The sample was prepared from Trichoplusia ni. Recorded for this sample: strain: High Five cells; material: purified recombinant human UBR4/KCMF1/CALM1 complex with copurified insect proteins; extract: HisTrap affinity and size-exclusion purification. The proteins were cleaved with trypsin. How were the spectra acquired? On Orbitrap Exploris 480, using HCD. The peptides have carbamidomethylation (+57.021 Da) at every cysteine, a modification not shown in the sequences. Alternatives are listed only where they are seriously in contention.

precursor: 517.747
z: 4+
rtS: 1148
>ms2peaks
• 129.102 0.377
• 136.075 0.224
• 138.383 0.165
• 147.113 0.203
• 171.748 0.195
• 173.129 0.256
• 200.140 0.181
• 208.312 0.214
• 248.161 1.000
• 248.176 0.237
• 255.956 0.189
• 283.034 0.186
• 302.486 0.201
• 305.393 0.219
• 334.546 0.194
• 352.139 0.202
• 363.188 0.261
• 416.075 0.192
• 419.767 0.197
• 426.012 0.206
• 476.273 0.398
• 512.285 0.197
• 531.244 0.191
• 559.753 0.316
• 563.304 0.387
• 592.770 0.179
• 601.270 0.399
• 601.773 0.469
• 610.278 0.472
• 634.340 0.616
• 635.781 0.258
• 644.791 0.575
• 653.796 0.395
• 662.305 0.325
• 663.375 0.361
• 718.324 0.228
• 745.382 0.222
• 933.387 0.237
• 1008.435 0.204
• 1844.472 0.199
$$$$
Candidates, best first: {"YSHSQQRSSGTSQASLDTK": "secure"}
Modified residues: none
Cleavages seen: 10 of 18
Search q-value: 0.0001
Source protein: Uncharacterized protein LOC113496894 isoform X1 (LOC113496894, A0A7E5VUS3)
Protein positions: 268-286
Organism: Trichoplusia ni
Neutral mass: 2066.959 Da
Order not fixed by the main ion series: Y1-S9
Labelled peaks: y(1)-H2O (129.102), imm(Y) (136.075), y(1) (147.113), y(2) (248.161), y(3) (363.188), y(4) (476.273), b(9)++ (531.244), b(10)++ (559.753), y(5) (563.304), b(11)-H2O++ (601.270), b(11)-H2O++ iso1 (601.773), b(11)++ (610.278), y(6) (634.340), b(12)-H2O++ (644.791), b(12)++ (653.796), y(7)-NH3 (745.382)